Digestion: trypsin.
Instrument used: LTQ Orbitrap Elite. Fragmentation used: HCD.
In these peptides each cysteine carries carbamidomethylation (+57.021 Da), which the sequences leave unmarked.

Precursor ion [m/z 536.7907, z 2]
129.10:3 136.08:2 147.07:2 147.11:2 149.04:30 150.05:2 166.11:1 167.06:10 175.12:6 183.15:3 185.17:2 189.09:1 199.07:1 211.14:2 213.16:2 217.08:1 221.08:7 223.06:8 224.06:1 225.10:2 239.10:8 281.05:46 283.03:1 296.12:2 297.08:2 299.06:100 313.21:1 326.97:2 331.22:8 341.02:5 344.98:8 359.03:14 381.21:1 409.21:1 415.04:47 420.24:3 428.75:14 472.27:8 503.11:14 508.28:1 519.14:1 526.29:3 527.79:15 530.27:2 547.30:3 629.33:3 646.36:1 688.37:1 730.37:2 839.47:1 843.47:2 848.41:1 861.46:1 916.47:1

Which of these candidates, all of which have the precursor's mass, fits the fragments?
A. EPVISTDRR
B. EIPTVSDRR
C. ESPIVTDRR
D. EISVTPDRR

Candidate C, ESPIVTDRR. b and y ions with a match: 5 for A, 3 for B, 8 for C and 3 for D.

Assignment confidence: high
Fragment ions: 527.79 (precursor-H2O²⁺), 428.75 (y7²⁺), 472.27 (y8²⁺), 331.22 (y2), 175.12 (y1), 420.24 (y7-NH3²⁺), 526.29 (b5), 629.33 (y5-NH3), 547.30 (y4), 296.12 (b3-H2O), 530.27 (y4-NH3), 313.21 (y2-H2O), 409.21 (b4-H2O), 839.47 (y7-NH3), 646.36 (y5), 508.28 (b5-H2O), 189.09 (a2), 199.07 (b2-H2O), 217.08 (b2)